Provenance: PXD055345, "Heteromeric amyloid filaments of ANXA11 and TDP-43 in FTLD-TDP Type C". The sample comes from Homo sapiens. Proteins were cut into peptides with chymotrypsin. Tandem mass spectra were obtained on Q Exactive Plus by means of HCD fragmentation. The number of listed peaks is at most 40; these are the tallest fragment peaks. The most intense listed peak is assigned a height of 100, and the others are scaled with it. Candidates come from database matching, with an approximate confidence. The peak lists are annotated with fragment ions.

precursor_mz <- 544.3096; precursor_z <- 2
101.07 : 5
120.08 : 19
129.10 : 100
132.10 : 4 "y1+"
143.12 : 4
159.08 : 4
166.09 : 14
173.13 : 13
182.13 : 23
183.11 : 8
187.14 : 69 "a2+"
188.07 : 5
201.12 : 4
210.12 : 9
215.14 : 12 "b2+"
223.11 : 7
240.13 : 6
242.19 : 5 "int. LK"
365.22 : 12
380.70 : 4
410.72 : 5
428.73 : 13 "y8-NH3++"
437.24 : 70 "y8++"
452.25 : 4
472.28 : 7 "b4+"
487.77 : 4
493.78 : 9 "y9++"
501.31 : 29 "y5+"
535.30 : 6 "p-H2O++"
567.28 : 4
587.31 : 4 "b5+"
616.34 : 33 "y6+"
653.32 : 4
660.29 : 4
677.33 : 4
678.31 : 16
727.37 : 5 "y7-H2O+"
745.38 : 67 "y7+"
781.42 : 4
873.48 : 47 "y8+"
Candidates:
1. TLKEDGVRGL: 0.99
Mods: none
Elemental formula: C46H82N14O16
Calculated mass: 1086.6033 Da
Intensity explained: 57%
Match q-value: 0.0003
Source protein: Solute carrier family 25 member 3 (SLC25A3, Q00325)
Protein positions: 110-119
Residues whose order the peaks leave open: G6-G9